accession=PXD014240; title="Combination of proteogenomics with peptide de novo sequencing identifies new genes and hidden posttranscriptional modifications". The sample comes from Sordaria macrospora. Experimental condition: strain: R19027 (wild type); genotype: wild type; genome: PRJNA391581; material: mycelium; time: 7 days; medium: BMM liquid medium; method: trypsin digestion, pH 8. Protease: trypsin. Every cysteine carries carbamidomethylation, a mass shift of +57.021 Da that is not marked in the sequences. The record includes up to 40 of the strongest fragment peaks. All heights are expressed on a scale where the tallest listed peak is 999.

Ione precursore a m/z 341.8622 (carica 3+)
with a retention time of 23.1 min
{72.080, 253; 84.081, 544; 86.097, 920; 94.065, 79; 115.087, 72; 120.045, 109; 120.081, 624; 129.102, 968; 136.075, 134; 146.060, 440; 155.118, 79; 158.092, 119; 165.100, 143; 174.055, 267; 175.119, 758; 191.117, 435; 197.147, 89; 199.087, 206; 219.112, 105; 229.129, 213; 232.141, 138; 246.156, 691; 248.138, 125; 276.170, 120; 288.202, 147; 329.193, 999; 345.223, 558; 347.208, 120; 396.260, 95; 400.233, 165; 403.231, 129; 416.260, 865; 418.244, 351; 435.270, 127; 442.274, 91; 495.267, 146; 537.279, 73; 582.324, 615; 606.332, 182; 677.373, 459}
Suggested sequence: AFKAW[Trp->Kynurenin]AVAR
How sure: fairly high
Alternative assignments: n/a
Modified residues: oxidation to kynurenine on W5
Calculated mass: 1022.5661 Da
Protein: Albumin (ALB, P02768)
Taxon: Homo sapiens
Order taken from the database: A1-F2
Fragment assignments: 72.08 -> imm. V; 84.08 -> imm. K-NH3; 120.08 -> imm. F; 158.09 -> y1-NH3; 165.10 -> b3-H2O++; 175.12 -> y1; 191.12 -> a2; 219.11 -> b2; 229.13 -> y2-NH3; 246.16 -> y2; 276.17 -> int(FK); 329.19 -> b3-H2O; 345.22 -> y3; 347.21 -> b3; 400.23 -> b4-H2O; 416.26 -> y4; 418.24 -> b4; 537.28 -> int(FKAW[Trp->Kynurenin]); 606.33 -> y5; 677.37 -> y6